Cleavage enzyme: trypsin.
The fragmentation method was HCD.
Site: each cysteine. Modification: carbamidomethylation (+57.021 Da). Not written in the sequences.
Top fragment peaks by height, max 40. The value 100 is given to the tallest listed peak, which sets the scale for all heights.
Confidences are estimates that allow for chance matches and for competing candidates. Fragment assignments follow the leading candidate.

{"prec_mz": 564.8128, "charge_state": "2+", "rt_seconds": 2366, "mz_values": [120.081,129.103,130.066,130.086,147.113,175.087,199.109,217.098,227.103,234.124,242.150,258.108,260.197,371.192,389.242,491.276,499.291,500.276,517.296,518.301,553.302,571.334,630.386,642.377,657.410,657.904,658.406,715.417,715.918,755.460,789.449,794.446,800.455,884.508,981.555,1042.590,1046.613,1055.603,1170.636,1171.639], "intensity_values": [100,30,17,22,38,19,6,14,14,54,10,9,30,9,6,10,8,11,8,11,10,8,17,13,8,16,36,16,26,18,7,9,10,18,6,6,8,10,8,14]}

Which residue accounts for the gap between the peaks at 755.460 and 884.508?
A difference of 129.048 is observed; it matches glutamate (E), residue mass 129.043.

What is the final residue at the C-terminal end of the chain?
Arginine (R)

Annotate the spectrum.
- 120.08: immonium F
- 491.28: y8(2+)
- 571.33: y4
- 642.38: y5
- 755.46: y6
- 884.51: y7
- 981.56: y8

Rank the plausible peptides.
1. FPELALWPR - 99%

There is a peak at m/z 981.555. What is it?
The peak at m/z 981.555 is y8: the last 8 residues (PELALWPR), charge 1+.